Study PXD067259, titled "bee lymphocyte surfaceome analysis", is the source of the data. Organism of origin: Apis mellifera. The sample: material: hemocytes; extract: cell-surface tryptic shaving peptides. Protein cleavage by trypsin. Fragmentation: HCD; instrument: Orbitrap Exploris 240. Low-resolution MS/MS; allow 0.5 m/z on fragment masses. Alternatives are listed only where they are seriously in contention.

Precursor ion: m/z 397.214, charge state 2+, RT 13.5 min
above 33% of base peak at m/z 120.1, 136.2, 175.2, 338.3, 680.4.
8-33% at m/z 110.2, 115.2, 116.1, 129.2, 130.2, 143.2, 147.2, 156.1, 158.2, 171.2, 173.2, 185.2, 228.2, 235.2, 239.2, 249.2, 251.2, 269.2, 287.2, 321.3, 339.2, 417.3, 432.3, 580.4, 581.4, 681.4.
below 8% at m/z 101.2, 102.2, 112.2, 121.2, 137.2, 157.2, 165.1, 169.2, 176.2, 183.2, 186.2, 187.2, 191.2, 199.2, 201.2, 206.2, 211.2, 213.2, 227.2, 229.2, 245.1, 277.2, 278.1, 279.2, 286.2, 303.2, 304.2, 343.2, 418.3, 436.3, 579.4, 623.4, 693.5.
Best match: IGGLDYR
Reliability: 95%
Molecular formula: C35H56N10O11
Theoretical neutral mass: 792.4130 Da
Cleavages seen: 5 of 6
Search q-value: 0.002
From protein: Heterogeneous nuclear ribonucleoprotein A1, A2/B1 homolog isoform X1 (552027, A0A7M7GPH2)
Protein's organism: Apis mellifera
Observed mass: 792.413 Da
Peptide ends: one end was not made by the enzyme
Order taken from the database: L4-D5
Explained peaks: 175.2: y1 +R, 338.3: y2 +Y, 623.4: y5 +GLD, 680.4: y6 +G, 171.2: b2 +IG, 228.2: b3 +G, 158.2: y1-NH3, 321.3: y2-NH3, 436.3: y3-NH3, 143.2: a2, 136.2: imm Y, 681.4: y6 isotope